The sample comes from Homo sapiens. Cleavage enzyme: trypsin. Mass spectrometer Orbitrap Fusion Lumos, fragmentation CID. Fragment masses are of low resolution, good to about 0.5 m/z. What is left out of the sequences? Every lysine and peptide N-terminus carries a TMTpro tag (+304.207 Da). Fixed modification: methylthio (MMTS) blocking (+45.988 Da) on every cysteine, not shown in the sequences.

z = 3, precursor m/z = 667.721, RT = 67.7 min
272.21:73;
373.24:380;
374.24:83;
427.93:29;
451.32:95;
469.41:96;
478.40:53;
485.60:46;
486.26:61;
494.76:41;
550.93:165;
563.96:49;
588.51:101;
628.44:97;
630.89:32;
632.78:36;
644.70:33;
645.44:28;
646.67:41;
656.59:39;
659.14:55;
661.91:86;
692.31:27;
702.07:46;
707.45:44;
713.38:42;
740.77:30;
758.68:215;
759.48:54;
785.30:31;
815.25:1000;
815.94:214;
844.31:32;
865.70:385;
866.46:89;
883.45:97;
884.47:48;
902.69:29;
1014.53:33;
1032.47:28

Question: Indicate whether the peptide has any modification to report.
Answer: No, none.

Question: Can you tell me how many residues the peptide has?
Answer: Length: 15 residues.

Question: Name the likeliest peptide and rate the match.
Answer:
1. HVLEATYGINIITPR (confidence 99%)

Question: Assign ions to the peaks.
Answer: y2+ = 272.21, y3+ = 373.24, y3+ isotope = 374.24, b5++ = 427.93, b6-H2O++ or y4-NH3+ = 469.41, b6++ = 478.40, y4+ = 486.26, b7-H2O++ = 550.93, b8++ = 588.51, precursor-H2O+++ = 661.91, b10++ = 702.07, y6+ = 713.38, b11++ = 758.68, b12++ = 815.25, b13++ = 865.70, y8+ = 883.45, y8+ isotope = 884.47

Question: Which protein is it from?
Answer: Large subunit GTPase 1 homolog (LSG1, Q9H089), residues 481 to 495.